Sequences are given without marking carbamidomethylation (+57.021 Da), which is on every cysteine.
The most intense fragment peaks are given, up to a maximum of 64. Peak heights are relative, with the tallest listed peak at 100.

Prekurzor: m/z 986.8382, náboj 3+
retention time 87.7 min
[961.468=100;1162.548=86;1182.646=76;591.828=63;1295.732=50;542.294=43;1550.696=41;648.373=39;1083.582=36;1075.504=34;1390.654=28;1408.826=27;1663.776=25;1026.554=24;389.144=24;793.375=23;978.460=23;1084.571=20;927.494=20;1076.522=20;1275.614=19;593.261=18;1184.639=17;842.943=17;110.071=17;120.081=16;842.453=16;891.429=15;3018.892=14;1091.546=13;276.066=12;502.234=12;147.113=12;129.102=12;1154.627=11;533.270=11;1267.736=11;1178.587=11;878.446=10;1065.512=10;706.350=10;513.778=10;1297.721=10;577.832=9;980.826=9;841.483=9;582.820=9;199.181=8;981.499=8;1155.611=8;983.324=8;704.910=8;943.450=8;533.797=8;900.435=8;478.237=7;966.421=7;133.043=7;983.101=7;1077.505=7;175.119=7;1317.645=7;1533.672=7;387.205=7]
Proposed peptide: LGRPSLSSEVGVIICDISNPASLDEMAK (99%)
Modifications: only the fixed ones
Formula: C125H212N34O44S2
Share of listed intensity explained: 72%
Backbone bonds with an ion: 16 of 27
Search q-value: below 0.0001
Species: Mus musculus
Peak labels:
- 147.11: y1
- 478.24: y4
- 593.26: y5
- 706.35: y6
- 793.38: y7
- 961.47: y9
- 1075.50: y10
- 1162.55: y11
- 1275.61: y12
- 1390.65: y13
- 1550.70: y14
- 1663.78: y15
- 927.49: b9
- 1026.55: b10
- 513.78: b10^2
- 1083.58: b11
- 542.29: b11^2
- 1182.65: b12
- 591.83: b12^2
- 1295.73: b13
- 648.37: b13^2
- 1408.83: b14
- 704.91: b14^2
- 842.45: b16^2
- 129.10: y1-H2O
- 943.45: y9-H2O
- 1533.67: y14-NH3
- 582.82: b12-H2O^2
- 1267.74: a13
- 980.83: precursor-H2O^3
- 276.07: CD internal
- 387.21: IIC internal
- 502.23: IICD internal
- 133.04: imm C(cam)

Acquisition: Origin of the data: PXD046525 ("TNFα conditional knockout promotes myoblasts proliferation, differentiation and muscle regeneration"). Taxonomy: Mus musculus. Experimental condition: material: primary myoblasts; genotype: floxed control (Tnf flox); time: 2 days differentiation; extract: nuclear protein fraction. Peptides were generated by digestion with trypsin. The fragmentation method was HCD, and the measurements were made on Orbitrap Exploris 480.